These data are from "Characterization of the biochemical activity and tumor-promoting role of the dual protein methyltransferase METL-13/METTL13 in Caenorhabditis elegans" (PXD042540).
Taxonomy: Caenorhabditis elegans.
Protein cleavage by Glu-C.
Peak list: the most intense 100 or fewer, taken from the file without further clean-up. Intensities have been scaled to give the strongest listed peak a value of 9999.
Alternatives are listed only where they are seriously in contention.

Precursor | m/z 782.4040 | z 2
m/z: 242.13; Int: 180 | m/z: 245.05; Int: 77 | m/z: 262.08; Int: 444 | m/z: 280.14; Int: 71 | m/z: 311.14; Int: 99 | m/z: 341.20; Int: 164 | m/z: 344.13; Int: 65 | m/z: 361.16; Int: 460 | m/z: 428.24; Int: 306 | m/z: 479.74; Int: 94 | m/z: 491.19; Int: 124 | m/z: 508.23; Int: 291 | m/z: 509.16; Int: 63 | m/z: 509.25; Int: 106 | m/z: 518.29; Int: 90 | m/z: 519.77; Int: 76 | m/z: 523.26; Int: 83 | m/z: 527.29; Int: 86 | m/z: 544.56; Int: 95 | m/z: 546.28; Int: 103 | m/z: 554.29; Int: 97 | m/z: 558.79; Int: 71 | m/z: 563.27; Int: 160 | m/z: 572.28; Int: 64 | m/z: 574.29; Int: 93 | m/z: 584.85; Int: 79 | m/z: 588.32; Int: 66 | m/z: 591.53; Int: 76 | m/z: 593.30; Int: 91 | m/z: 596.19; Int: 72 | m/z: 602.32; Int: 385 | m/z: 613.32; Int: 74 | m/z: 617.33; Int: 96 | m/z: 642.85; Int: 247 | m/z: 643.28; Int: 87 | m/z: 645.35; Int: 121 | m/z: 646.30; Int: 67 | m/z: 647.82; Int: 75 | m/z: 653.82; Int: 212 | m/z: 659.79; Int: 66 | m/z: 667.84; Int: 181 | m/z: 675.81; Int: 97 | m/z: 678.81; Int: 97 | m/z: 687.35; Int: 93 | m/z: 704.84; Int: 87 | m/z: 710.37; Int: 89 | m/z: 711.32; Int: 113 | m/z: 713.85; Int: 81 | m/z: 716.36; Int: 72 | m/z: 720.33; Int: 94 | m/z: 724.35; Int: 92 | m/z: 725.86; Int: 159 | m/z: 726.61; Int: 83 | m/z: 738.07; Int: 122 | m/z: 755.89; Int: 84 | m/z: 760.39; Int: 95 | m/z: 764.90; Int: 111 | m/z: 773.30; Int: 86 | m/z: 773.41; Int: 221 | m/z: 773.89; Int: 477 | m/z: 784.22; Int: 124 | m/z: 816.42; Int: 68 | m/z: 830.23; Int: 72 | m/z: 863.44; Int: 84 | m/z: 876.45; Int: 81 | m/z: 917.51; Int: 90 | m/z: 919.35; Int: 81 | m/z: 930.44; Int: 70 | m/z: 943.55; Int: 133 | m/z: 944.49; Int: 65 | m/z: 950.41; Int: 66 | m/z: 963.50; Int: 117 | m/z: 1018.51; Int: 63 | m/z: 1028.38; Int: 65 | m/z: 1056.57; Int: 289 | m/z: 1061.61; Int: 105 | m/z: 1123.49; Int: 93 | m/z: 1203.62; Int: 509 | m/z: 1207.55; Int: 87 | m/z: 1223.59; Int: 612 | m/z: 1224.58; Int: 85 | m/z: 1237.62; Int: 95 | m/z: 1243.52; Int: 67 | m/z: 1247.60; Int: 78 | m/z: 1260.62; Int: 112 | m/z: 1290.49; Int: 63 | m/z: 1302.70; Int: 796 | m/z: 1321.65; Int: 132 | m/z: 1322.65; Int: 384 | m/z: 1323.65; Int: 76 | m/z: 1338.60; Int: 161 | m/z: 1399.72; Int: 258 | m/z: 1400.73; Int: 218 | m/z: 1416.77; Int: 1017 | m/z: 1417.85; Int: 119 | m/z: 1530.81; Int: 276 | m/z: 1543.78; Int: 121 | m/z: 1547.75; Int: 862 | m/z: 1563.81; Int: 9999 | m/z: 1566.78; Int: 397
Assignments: y(12) 1223.59, y(13) 1322.65, y(14)^2 725.86, b(11) 1056.57, b(12)^2 602.32, b(13) 1302.70, b(13)-H2O^2 642.85, b(14)-NH3 1399.72, precursor-H2O^2 773.41, precursor-NH3^2 773.89, precursor 1563.81, y(12) M+1 1224.58, y(13) M+1 1323.65, b(14)-NH3 M+1 1400.73
Best match: IQVSGDGKSALFVNE
Confidence: 99%
Competing matches: nothing close
Modified residues: none
Matched intensity: 54%
Backbone bonds with an ion: 6 of 14
Source protein: Protein BCCIP homolog (ZK1127.4, Q23402)
Residues: 178-192
Order not shown by the fragments: S4-L11, N14-E15